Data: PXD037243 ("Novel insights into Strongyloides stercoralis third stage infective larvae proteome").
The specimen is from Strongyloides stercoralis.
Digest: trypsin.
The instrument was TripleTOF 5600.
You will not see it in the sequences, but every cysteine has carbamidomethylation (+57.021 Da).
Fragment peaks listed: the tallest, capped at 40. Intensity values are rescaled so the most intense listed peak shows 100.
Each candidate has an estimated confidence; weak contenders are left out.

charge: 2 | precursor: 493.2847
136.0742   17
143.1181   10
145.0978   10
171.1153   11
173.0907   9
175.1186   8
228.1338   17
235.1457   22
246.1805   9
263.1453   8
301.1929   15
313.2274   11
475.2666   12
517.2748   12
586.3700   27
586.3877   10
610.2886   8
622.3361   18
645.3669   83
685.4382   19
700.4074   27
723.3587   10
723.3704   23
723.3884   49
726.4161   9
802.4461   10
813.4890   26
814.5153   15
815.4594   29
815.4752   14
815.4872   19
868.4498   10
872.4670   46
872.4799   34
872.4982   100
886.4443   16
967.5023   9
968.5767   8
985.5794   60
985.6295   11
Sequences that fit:
1. IGGLGNEVVK - almost certain, 99%
Modified residues: none; Chemical formula: C43H76N12O14; Monoisotopic mass: 984.5604 Da; Precursor error: -5.6 ppm; Bond coverage: 4 of 9; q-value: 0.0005; Protein match: Prohibitin (A0A0K0E421); Residues: 55-64; Species: Strongyloides stercoralis; Precursor neutral mass: 984.555 Da
Fragment ions:
136.0742   17 ?
143.1181   10 a2
145.0978   10 ?
171.1153   11 ?
173.0907   9 ?
175.1186   8 ?
228.1338   17 b3
235.1457   22 ?
246.1805   9 y2
263.1453   8 ?
301.1929   15 ?
313.2274   11 ?
475.2666   12 ?
517.2748   12 ?
586.3700   27 ?
586.3877   10 ?
610.2886   8 ?
622.3361   18 ?
645.3669   83 ?
685.4382   19 ?
700.4074   27 ?
723.3587   10 ?
723.3704   23 b8-NH3
723.3884   49 ?
726.4161   9 ?
802.4461   10 ?
813.4890   26 ?
814.5153   15 ?
815.4594   29 y8
815.4752   14 ?
815.4872   19 ?
868.4498   10 ?
872.4670   46 ?
872.4799   34 y9
872.4982   100 ?
886.4443   16 ?
967.5023   9 ?
968.5767   8 ?
985.5794   60 ?
985.6295   11 ?